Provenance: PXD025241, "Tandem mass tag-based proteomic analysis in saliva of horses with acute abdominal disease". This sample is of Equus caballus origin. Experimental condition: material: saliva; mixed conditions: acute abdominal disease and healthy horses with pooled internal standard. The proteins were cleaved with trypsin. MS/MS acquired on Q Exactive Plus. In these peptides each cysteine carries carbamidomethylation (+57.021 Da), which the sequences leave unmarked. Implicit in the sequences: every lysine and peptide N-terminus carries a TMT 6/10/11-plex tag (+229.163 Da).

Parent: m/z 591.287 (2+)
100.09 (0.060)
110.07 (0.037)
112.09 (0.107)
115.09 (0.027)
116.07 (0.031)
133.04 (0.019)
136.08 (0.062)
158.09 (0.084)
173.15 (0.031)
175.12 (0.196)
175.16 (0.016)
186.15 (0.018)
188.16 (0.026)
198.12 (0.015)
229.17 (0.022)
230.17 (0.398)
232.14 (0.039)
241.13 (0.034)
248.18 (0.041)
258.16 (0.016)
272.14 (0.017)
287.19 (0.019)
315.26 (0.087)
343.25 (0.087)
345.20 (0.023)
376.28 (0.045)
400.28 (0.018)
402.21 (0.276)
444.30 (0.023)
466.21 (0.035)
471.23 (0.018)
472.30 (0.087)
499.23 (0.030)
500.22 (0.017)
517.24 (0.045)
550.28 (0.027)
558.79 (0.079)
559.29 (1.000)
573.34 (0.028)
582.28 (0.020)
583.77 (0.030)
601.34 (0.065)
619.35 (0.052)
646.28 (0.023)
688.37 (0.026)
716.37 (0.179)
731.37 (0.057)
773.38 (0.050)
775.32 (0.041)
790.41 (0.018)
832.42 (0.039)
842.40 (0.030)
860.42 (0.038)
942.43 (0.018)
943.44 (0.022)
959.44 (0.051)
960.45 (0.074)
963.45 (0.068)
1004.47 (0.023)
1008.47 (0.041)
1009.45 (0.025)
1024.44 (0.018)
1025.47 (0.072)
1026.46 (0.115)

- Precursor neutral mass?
  In daltons, 1180.559, from (m/z − 1.00728) × 2.

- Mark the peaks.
  immonium R-NH3	112.09
y1-NH3	158.09
y1	175.12
whole tag	230.17
y2-CH4SO	258.16
a1	315.26
b1	343.25
y4-CH4SO	402.21
a2	444.30
y4	466.21
b2	472.30
y5-CH4SO	517.24
p-CH4SO(2+)	559.29
a3	573.34
p-H2O(2+)	582.28
b3	601.34
y6-CH4SO	646.28
a4	688.37
b4	716.37
b5	773.38
y7-CH4SO	775.32
a6	832.42
b6-H2O	842.40
b6	860.42

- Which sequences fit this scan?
  IEEN[Deamidated]GSM[Oxidation]R
Probability: 99%

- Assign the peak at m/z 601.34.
  m/z 601.34 is b3: the first 3 residues (IEE), charge 1+.

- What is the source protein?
  Major allergen Equ c 1 (Q95182), residues 50 to 57 (other genes whose proteins hold it: 4).

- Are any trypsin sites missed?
  None present.